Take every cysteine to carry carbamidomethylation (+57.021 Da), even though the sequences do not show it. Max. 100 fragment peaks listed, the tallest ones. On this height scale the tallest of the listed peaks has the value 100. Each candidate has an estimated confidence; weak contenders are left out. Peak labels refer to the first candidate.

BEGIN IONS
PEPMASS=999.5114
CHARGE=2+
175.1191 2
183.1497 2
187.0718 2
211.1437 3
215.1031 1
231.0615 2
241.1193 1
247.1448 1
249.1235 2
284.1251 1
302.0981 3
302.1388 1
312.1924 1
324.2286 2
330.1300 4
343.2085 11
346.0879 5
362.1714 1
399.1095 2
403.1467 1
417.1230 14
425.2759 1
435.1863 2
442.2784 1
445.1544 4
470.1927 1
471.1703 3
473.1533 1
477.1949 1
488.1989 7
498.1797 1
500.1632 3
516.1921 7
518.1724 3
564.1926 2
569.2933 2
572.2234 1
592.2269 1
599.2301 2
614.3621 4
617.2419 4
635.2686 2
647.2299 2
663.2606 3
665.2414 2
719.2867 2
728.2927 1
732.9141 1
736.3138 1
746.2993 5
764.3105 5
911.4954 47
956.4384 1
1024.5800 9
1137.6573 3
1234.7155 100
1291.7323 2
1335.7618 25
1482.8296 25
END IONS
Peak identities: 175.12 y1+; 343.21 y3+; 442.28 y4+; 614.36 y6+; 911.50 y9+; 1024.58 y10+; 1137.66 y11+; 1234.72 y12+; 1335.76 y13+; 1482.83 y14+; 187.07 b2+; 302.10 b3+; 417.12 b4+; 516.19 b5+; 663.26 b6+; 764.31 b7+; 732.91 y14-H2O++; 498.18 b5-H2O+; 746.30 b7-H2O+; 956.44 b9-H2O+; 488.20 a5+; 635.27 a6+; 736.31 a7+; 183.15 internal PI-CO; 211.14 internal PI; 215.10 internal DV; 231.06 internal DD; 247.14 internal VF; 249.12 internal FT; 312.19 internal TPI; 324.23 internal PII; 330.13 internal DDV; 346.09 internal DDD; 362.17 internal DVF; 425.28 internal TPII; 445.15 internal DDDV; 477.19 internal DDVF; 569.29 internal PAETAV
Plausible peptides:
1. ADDDVFTPIIPAETAVPAR (confident)
Modified residues: none | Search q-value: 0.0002 | Measured neutral mass: 1997.008 Da

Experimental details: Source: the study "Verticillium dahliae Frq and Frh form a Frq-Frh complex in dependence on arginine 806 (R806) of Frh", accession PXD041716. The sample was obtained from Verticillium dahliae JR2. Conditions of this sample: strain: JR2; material: mycelium; medium: simulated xylem medium; time: 2 days; extract: GFP pull-down eluate. Digestion protease: trypsin. The instrument was Q Exactive HF. Note that fragments of known charge are reported as if singly charged.